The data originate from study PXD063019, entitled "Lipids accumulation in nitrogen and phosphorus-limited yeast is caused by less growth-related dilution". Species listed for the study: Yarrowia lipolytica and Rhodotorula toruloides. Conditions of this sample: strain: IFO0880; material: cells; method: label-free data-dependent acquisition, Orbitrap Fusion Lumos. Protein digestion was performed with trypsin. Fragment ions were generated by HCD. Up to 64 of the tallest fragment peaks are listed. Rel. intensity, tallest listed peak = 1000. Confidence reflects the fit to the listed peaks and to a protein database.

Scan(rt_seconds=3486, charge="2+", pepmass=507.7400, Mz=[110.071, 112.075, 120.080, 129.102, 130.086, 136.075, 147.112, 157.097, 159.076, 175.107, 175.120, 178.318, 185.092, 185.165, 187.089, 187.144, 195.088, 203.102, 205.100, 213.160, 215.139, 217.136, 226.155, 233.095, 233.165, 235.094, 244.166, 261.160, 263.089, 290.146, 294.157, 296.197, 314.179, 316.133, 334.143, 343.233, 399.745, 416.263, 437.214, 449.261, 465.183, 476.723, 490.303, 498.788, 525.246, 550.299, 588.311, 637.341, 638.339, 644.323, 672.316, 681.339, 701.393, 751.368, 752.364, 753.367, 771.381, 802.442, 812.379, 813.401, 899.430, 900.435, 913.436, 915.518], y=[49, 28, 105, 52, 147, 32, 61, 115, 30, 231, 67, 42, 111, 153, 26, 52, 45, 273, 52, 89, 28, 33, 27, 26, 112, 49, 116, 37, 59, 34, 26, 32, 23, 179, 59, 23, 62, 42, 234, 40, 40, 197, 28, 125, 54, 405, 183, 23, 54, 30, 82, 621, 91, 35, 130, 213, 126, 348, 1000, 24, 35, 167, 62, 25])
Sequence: TTMMIFDR, 0.99
Elemental formula: C43H71N11O13S2 | Cleavages seen: 6 of 7 | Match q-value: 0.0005
Interpreted peaks: 120.080 imm. F | 175.107 a2 | 175.120 y1 | 185.092 b2-H2O | 203.102 b2 | 205.100 internal TM-CO | 233.095 internal TM | 233.165 internal IF-CO | 235.094 internal MM-CO | 261.160 internal IF | 263.089 internal MM | 290.146 y2 | 316.133 b3-H2O | 334.143 b3 | 437.214 y3 | 465.183 b4 | 550.299 y4 | 681.339 y5 | 812.379 y6